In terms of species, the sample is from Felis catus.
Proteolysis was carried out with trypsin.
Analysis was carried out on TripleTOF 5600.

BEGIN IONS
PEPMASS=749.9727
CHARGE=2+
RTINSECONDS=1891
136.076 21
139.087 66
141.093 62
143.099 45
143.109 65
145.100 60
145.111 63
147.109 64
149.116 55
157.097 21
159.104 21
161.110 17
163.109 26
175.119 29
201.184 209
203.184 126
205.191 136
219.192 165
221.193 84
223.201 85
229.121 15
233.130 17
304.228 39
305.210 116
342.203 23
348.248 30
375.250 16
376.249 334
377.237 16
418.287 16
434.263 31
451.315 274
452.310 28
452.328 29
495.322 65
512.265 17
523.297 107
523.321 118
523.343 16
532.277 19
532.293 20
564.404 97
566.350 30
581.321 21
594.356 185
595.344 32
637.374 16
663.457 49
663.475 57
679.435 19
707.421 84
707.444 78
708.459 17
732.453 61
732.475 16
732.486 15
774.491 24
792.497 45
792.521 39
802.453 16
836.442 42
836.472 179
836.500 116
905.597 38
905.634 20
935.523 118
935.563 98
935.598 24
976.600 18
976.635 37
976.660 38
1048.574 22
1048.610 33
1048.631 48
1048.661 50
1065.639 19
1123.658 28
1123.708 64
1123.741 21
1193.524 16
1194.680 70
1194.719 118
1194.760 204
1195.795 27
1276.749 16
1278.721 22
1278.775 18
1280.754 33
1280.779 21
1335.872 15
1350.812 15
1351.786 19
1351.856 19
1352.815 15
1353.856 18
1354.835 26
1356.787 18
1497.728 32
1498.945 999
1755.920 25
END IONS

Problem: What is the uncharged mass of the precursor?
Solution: In daltons, 1497.931, from (m/z − 1.00728) × 2.

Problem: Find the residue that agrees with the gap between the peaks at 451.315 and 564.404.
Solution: Subtraction gives 113.089, which matches the residue mass of leucine or isoleucine (L/I) (113.084).

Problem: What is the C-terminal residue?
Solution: Lysine, i.e. K.

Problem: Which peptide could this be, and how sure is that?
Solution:
1. [iTRAQ8plex]-AFALEVIK[iTRAQ8plex] - confident

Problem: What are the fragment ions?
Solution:
- internal-LEV, 342.203
- a1, 348.248
- b1, 376.249
- y1, 451.315
- a2, 495.322
- b2, 523.321
- y2, 564.404
- a3, 566.350
- b3, 594.356
- y3, 663.475
- b4, 707.444
- y4-18, 774.491
- y4, 792.521
- b5, 836.472
- y5, 905.597
- b6, 935.563
- y6, 976.635
- b7, 1048.631
- y7, 1123.708
- p, 1498.945

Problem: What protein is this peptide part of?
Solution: inorganic diphosphatase (PPA2, A0ABI7ZF46), residues 268 to 275.

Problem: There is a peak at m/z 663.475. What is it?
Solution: Assignment for m/z 663.475: y3, i.e. the last 3 residues (VIK), charge 1+.

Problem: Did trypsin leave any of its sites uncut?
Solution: No.